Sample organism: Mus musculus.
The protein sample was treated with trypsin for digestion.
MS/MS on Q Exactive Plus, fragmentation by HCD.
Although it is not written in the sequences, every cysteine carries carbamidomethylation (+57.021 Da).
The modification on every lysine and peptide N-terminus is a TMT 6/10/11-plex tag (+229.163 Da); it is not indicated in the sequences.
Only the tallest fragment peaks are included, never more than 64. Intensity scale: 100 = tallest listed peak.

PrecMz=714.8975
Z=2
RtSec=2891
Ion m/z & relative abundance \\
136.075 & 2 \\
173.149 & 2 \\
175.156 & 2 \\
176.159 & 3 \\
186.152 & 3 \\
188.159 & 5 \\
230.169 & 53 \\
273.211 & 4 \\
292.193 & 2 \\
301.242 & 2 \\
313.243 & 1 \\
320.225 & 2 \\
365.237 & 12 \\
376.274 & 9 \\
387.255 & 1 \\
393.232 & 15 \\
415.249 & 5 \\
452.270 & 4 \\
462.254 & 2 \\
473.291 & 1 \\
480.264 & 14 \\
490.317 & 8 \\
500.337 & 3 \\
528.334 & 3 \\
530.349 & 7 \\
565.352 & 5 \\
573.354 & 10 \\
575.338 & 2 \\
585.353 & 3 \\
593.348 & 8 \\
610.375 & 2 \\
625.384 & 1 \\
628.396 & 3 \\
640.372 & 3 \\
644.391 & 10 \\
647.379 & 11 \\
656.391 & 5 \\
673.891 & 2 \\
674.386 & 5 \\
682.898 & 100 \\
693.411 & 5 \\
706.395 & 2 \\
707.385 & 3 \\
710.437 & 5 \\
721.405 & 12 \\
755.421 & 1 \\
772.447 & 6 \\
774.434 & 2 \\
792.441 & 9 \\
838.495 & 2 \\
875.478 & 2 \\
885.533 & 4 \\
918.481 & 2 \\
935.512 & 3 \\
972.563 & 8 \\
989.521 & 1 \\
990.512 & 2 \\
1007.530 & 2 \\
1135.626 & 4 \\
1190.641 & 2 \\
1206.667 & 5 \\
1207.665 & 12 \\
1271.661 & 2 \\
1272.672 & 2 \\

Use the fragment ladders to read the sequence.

A precursor at m/z 714.8975 with charge 2+ means a neutral mass of 1427.780 Da.

Take a proton (1.007) as the start and read the b series from the N-terminus:
b1 393.232: +392.225 = Y with the terminal +229.16
b2 480.264: +87.032 = S
b3 593.348: +113.084 = L/I
b4 721.405: +128.057 = Q
b5 792.441: +71.036 = A
Interval from the last b ion to the full peptide (MH+ less H2O): 618.34 = a gap that this step does not resolve

Result: YSLQA[618.34], incomplete where a mass is shown. L = Leu or Ile.

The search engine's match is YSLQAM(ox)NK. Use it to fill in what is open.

618.34 = M(ox)NK(tmt) (calculated 618.336)
Peptide mass: 1427.785 Da (calculated).

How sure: 99%
Marked peaks: 682.898 prec-CH4SO 2+, 230.169 whole tag, 393.232 b1, 480.264 b2, 365.237 a1, 721.405 b4, 573.354 y3-CH4SO, 644.391 y4-CH4SO, 376.274 y1, 792.441 b5, 593.348 b3, 972.563 y7-CH4SO, 490.317 y2, 772.447 y5-CH4SO, 565.352 a3, 693.411 a4, 885.533 y6-CH4SO, 452.270 a2, 875.478 b6-CH4SO, 136.075 immonium Y, 462.254 b2-H2O, 774.434 b5-H2O, 575.338 b3-H2O, 473.291 y2-NH3, 989.521 b7-CH4SO